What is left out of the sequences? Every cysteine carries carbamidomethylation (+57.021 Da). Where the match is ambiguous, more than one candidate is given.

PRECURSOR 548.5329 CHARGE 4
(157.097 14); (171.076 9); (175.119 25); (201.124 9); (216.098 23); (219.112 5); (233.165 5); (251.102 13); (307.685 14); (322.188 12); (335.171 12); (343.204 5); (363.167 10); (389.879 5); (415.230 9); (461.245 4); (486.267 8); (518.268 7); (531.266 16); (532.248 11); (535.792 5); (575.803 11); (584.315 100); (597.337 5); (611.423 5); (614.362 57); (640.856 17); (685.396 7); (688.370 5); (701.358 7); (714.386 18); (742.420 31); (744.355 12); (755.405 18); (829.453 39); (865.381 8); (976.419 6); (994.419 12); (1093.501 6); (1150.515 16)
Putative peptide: VGVEGLAHGDEAGGLSGAPVRDK, probability 0.60
Measured neutral mass: 2190.102 Da
What each peak is:
b2+	157.097
SGA internal	216.098
y5++	307.685
LAH internal	322.188
y6++	343.204
y8++	415.230
y5-NH3+	597.337
y5+	614.362
y6+	685.396
y7+	742.420
y8+	829.453

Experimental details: Proteins were subjected to digestion with trypsin. Fragment spectra were generated by HCD and measured on Q Exactive.